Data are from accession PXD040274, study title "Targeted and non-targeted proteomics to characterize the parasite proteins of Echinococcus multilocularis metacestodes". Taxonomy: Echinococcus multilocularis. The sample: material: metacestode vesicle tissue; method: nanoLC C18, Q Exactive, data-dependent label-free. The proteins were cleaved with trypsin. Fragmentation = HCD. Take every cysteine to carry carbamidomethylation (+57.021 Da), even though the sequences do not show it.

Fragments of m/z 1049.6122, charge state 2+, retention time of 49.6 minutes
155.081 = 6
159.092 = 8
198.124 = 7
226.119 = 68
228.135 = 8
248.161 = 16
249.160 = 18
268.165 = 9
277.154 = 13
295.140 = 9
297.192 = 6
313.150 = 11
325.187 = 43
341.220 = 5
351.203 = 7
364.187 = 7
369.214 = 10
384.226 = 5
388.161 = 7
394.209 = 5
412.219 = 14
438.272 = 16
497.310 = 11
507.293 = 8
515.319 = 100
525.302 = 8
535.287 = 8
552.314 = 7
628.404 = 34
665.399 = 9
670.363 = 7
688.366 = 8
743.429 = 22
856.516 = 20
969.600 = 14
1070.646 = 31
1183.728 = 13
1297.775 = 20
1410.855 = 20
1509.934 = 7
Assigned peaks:
- 155.081: internal-PG
- 198.124: internal-PQ-CO
- 226.119: internal-PQ
- 228.135: internal-QV
- 248.161: y2
- 249.160: a2
- 268.165: internal-LPG
- 277.154: b2
- 295.140: internal-SPQ-H2O
- 313.150: internal-SPQ
- 325.187: internal-PQV
- 341.220: internal-QVL
- 364.187: b3
- 369.214: internal-PGLT
- 412.219: internal-SPQV
- 438.272: internal-PQVL
- 497.310: y5-H2O
- 515.319: y5
- 552.314: internal-PQVLN
- 628.404: y6
- 665.399: internal-PQVLNL
- 670.363: b6-H2O
- 688.366: b6
- 743.429: y7
- 856.516: y8
- 969.600: y9
- 1070.646: y10
- 1183.728: y11
- 1297.775: y12
- 1410.855: y13
- 1509.934: y14
Proposed sequence: IYSPQVLNLTLIDLPGLTK (99%)
Modifications: none | Chemical formula: C98H164N22O28 | Mass error: +0.6 ppm | Explained intensity: 90% | Protein: dynamin GTPase (EmuJ_000105900, A0A087VYT3) | Protein's organism: Echinococcus multilocularis